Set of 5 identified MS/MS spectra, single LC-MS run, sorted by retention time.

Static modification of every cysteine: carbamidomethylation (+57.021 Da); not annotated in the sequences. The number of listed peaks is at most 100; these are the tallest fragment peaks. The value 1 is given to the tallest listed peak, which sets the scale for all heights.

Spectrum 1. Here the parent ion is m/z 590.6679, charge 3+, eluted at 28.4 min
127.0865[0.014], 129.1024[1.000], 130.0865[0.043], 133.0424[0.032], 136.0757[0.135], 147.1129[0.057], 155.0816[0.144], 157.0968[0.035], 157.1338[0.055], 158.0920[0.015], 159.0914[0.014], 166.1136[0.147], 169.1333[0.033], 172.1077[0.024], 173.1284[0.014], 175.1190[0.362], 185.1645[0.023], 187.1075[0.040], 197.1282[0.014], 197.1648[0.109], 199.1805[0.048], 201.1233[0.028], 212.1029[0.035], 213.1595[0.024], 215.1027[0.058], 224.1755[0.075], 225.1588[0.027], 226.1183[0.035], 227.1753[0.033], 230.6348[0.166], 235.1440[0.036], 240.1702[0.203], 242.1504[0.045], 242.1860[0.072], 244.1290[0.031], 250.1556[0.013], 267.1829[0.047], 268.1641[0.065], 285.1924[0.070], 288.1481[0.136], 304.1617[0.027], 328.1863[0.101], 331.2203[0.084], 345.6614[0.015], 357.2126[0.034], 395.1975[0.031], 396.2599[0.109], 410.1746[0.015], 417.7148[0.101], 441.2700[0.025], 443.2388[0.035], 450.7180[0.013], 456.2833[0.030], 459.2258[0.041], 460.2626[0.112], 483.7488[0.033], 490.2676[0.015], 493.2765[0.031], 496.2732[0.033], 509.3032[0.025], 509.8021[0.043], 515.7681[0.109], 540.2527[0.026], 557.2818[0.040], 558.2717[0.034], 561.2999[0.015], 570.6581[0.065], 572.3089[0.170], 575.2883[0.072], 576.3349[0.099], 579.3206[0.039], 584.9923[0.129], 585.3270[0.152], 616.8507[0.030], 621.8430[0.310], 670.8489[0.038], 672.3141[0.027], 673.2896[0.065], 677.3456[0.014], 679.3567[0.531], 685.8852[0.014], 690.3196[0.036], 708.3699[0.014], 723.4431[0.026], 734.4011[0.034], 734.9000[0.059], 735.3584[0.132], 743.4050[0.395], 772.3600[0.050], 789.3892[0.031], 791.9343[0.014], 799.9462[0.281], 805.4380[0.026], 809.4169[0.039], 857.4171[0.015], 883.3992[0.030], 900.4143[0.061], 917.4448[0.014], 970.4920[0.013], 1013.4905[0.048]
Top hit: [+43.0058]-KLKDVLLQVDDERR 99%
Formula: C75H132N24O25; Species: Homo sapiens
Peak annotations: 158.0920 y1-NH3 | 166.1136 y2++ | 172.1077 b1 | 175.1190 y1 | 185.1645 internal VL-CO | 187.1075 internal DV-CO | 199.1805 internal LL-CO | 213.1595 internal VL | 215.1027 internal DV | 227.1753 internal LL | 230.6348 y3++ | 242.1504 internal LQ | 242.1860 internal LK | 244.1290 internal KD | 267.1829 b2-H2O | 268.1641 b2-NH3 | 285.1924 b2 | 288.1481 y4++ | 328.1863 internal DVL | 331.2203 y2 | 345.6614 y5++ | 357.2126 internal LKD | 395.1975 y6++ | 396.2599 b3-NH3 | 441.2700 internal DVLL | 443.2388 y3-NH3 | 456.2833 internal LKDV | 459.2258 y7++ | 460.2626 y3 | 515.7681 y8++ | 557.2818 y4-H2O | 572.3089 y9++ | 575.2883 y4 | 584.9923 precursor-NH3+++ | 585.3270 precursor-NH3+++ isotope | 621.8430 y10++ | 670.8489 y11-NH3++ | 673.2896 y5-NH3 | 679.3567 y11++ | 690.3196 y5 | 723.4431 b6-NH3 | 734.4011 y12-H2O++ | 734.9000 y12-H2O++ isotope | 743.4050 y12++ | 772.3600 y6-NH3 | 789.3892 y6 | 799.9462 y13++ | 900.4143 y7-NH3 | 917.4448 y7

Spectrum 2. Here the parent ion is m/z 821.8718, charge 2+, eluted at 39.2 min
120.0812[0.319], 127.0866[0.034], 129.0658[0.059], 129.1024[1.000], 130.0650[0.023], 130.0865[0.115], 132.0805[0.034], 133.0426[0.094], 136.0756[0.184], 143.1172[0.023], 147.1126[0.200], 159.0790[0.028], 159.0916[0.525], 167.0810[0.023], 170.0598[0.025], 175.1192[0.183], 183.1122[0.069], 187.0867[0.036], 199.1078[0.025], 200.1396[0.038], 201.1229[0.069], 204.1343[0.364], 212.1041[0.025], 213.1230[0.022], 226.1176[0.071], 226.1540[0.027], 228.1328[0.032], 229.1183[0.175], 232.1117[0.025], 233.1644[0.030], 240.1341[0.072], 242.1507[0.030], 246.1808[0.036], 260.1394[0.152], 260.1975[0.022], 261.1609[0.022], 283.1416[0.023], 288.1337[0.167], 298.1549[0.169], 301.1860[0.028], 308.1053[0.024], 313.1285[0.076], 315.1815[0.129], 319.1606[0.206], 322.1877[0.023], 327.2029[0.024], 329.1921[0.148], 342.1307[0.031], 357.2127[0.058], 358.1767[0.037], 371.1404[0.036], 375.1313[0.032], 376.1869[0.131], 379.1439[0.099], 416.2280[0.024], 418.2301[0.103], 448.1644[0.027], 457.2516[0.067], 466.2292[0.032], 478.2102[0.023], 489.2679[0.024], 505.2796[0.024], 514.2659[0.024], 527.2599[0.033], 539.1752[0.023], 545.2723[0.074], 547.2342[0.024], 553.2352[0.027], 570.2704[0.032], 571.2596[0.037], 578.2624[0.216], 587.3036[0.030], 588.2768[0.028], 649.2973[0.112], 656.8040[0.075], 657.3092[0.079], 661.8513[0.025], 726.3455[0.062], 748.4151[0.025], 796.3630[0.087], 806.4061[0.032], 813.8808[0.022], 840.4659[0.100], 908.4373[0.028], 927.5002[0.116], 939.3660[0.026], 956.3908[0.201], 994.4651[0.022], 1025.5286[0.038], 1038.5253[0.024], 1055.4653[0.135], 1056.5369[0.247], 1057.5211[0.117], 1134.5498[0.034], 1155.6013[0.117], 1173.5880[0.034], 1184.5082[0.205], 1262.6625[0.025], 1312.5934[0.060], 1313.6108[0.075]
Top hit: [+43.0058]-TWKEVCFACVDGK 99%
Formula: C71H107N19O22S2; Species: Homo sapiens
Peak annotations: 120.0812 F immonium | 129.1024 y1-H2O | 130.0865 y1-NH3 | 133.0426 C(cam) immonium | 147.1126 y1 | 159.0916 W immonium | 204.1343 y2 | 313.1285 b2-H2O | 319.1606 y3 | 357.2127 internal KEV | 375.1313 internal CVD | 379.1439 internal CFA | 418.2301 y4 | 478.2102 internal VCFA | 539.1752 internal CFAC | 570.2704 b4-H2O | 578.2624 y5 | 588.2768 b4 | 649.2973 y6 | 656.8040 y11++ | 657.3092 y11++ isotope | 796.3630 y7 | 939.3660 y8-NH3 | 956.3908 y8 | 1055.4653 y9 | 1184.5082 y10 | 1312.5934 y11

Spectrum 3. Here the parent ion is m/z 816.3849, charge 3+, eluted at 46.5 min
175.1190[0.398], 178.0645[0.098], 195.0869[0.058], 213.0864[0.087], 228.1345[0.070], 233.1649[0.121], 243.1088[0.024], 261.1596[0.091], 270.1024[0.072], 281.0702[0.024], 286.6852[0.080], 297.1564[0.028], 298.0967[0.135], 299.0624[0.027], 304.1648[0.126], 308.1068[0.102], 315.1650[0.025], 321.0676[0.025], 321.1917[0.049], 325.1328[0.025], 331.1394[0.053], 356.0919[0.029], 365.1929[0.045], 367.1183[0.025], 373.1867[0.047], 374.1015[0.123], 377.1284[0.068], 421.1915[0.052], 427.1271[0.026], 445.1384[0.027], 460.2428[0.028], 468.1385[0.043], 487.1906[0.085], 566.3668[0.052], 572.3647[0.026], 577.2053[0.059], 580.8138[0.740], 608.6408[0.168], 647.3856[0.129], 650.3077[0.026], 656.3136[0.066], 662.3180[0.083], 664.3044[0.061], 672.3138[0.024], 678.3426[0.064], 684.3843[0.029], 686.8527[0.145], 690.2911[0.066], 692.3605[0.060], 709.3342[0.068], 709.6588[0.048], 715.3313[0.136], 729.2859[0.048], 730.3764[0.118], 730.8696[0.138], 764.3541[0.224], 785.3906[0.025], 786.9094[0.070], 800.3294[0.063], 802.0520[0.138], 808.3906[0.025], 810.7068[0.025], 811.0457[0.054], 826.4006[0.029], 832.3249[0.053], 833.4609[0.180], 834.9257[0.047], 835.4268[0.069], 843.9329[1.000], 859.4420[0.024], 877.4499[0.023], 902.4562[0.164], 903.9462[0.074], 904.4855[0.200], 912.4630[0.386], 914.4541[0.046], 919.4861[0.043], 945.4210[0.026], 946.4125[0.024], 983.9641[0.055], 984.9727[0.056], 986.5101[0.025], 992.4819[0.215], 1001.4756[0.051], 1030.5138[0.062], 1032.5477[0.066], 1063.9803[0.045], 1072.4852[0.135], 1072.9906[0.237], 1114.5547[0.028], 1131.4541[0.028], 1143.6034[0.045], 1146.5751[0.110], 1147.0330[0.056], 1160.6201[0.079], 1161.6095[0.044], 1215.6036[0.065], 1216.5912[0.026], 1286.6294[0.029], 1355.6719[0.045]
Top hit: [+43.0058]-IFCCHGGLSPDLQSMEQIRR 99%
Formula: C101H163N33O32S3
Peak annotations: 175.1190 y1 | 195.0869 internal HG | 213.0864 internal PD | 228.1345 internal GGL | 270.1024 internal CH-CO | 286.6852 y4++ | 298.0967 internal CH | 304.1648 b2 | 308.1068 internal FC | 315.1650 internal GGLS | 321.0676 internal CC | 365.1929 internal HGGL | 460.2428 y7++ | 468.1385 internal FCC | 572.3647 y4 | 580.8138 y9++ | 678.3426 y11-NH3++ | 684.3843 y5-NH3 | 686.8527 y11++ | 715.3313 y18+++ | 730.3764 y12++ | 764.3541 y19+++ | 786.9094 y13++ | 810.7068 precursor-NH3+++ | 811.0457 precursor-NH3+++ isotope | 834.9257 y15-H2O++ | 835.4268 y15-NH3++ | 843.9329 y15++ | 902.4562 y7-NH3 | 903.9462 y16-NH3++ | 912.4630 y16++ | 919.4861 y7 | 983.9641 y17-NH3++ | 992.4819 y17++ | 1030.5138 y8-NH3 | 1063.9803 y18-NH3++ | 1072.4852 y18++ | 1072.9906 y18++ isotope | 1143.6034 y9-NH3 | 1160.6201 y9 | 1355.6719 y11-NH3

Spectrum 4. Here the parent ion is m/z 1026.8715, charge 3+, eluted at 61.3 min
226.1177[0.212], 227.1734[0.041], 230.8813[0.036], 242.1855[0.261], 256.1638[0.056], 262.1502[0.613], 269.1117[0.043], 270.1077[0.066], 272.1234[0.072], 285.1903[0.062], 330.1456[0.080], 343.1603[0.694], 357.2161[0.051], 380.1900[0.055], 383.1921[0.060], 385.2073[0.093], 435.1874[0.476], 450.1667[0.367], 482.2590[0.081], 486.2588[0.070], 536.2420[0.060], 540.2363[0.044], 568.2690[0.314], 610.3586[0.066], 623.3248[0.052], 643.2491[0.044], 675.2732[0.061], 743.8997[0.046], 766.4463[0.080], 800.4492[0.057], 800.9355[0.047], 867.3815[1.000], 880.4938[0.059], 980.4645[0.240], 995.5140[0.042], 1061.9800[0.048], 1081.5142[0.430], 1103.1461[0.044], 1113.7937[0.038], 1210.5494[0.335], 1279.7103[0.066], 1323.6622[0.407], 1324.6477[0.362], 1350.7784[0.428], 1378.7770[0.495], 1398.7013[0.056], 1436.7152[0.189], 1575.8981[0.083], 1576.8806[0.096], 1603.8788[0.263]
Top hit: [+43.0058]-LKPGDLVGVNKDSYLILETLPTEYDSR 90%
Formula: C137H220N34O46; Species: Homo sapiens
Peak annotations: 256.1638 internal VGV | 262.1502 y2 | 270.1077 internal PGD | 285.1903 b2 | 383.1921 internal PGDL | 385.2073 internal GDLV | 482.2590 internal PGDLV | 540.2363 y4 | 766.4463 b7 | 867.3815 y7 | 980.4645 y8 | 1081.5142 y9 | 1210.5494 y10 | 1279.7103 b12 | 1323.6622 y11 | 1436.7152 y12

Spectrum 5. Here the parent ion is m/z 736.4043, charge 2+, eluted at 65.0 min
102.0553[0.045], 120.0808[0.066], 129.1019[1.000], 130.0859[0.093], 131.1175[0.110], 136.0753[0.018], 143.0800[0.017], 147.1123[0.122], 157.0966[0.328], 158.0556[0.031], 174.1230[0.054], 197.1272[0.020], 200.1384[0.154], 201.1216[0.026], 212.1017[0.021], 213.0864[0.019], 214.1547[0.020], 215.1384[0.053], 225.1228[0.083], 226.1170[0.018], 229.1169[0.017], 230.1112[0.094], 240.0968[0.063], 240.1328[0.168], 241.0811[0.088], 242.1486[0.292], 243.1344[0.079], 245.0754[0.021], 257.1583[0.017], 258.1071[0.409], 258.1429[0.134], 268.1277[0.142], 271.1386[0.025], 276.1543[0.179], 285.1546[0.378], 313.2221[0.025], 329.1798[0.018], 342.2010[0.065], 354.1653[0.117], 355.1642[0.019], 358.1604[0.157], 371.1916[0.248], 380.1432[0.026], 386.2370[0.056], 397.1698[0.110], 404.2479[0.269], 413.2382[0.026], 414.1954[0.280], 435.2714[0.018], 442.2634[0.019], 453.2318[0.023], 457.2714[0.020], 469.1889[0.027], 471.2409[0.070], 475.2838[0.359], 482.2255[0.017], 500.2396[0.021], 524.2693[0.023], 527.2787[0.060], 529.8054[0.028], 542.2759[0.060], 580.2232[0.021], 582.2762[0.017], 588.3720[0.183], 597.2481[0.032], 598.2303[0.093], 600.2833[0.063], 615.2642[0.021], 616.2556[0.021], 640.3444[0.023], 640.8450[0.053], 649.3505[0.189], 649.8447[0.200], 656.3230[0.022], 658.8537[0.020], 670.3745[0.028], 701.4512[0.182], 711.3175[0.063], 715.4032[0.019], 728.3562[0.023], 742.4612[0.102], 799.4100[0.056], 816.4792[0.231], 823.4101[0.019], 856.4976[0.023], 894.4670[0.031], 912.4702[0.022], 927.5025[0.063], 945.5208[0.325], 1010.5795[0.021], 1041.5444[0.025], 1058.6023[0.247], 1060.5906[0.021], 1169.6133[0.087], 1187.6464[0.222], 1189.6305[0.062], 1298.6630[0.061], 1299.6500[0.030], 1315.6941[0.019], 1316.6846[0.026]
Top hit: [+43.0058]-IQELEDLLAKEK 99%
Formula: C64H110N16O23; Species: Homo sapiens
Peak annotations: 102.0553 E immonium | 129.1019 a1 | 130.0859 y1-NH3 | 147.1123 y1 | 157.0966 b1 | 200.1384 internal AK | 201.1216 internal DL-CO | 215.1384 internal EL-CO | 225.1228 internal EL-H2O | 229.1169 internal DL | 230.1112 internal QE-CO | 240.0968 internal QE-H2O | 243.1344 internal EL | 245.0754 internal ED | 257.1583 a2 | 258.1071 internal QE | 258.1429 y2-H2O | 268.1277 b2-NH3 | 276.1543 y2 | 285.1546 b2 | 313.2221 internal LAK | 329.1798 internal AKE | 342.2010 internal DLL | 358.1604 internal LED | 371.1916 internal QEL | 386.2370 y3-H2O | 397.1698 b3-NH3 | 404.2479 y3 | 413.2382 internal DLLA | 414.1954 b3 | 442.2634 internal LAKE | 457.2714 y4-H2O | 471.2409 internal LEDL | 475.2838 y4 | 527.2787 b4 | 529.8054 y9++ | 588.3720 y5 | 649.3505 y11-H2O++ | 649.8447 y11-NH3++ | 656.3230 b5 | 701.4512 y6 | 816.4792 y7 | 927.5025 y8-H2O | 945.5208 y8 | 1058.6023 y9 | 1187.6464 y10 | 1315.6941 y11

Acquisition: In terms of species, the sample is from Homo sapiens. Recorded for this sample: material: lung tissue; clinical group: lung squamous cell carcinoma tumor; method: label-free LC-MS/MS, Q Exactive, basic reversed-phase fractionation; fraction: bRPLC fraction 06. The digest was prepared with trypsin. Spectra were acquired by HCD fragmentation.